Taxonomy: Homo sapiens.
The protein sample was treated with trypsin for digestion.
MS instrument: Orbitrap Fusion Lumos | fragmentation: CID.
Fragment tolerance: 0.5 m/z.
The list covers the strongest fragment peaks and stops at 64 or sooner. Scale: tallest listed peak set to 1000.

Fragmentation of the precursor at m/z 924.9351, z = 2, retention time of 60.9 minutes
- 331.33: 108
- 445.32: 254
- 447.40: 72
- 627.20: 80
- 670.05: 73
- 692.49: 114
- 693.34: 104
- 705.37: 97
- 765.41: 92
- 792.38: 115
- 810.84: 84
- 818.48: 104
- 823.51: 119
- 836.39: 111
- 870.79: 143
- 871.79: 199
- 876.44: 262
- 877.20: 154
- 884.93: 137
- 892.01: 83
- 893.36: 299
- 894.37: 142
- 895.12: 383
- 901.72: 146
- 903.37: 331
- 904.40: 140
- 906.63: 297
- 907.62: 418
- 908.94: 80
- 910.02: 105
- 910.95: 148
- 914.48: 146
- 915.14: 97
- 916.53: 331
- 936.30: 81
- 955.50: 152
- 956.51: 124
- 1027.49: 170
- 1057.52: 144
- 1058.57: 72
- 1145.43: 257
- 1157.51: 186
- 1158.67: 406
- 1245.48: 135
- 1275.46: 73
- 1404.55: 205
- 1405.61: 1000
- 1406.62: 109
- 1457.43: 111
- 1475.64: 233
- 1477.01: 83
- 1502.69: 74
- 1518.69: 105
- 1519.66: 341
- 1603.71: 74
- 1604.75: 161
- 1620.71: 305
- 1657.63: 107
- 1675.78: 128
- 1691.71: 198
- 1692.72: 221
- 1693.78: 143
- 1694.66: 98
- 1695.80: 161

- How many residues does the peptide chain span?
  The peptide has 14 residues.

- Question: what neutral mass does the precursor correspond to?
  The neutral mass is 1847.856 Da, from (m/z − 1.00728) × 2.

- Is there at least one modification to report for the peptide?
  Yes, namely a TMT 6/10/11-plex tag on the N-terminus.

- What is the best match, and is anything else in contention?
  (tmt)-TNPYSYAMSTEEAR
ID confidence: secure

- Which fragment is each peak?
    331.33 b1
  445.32 b2
  692.49 y6
  705.37 b4
  792.38 b5
  823.51 y7
  876.44 y8-H2O
  955.50 b6
  1057.52 y9
  1058.57 y9 M+1
  1157.51 b8
  1404.55 y12
  1518.69 y13
  1603.71 b12
  1657.63 b13-NH3

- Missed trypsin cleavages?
  No site was missed.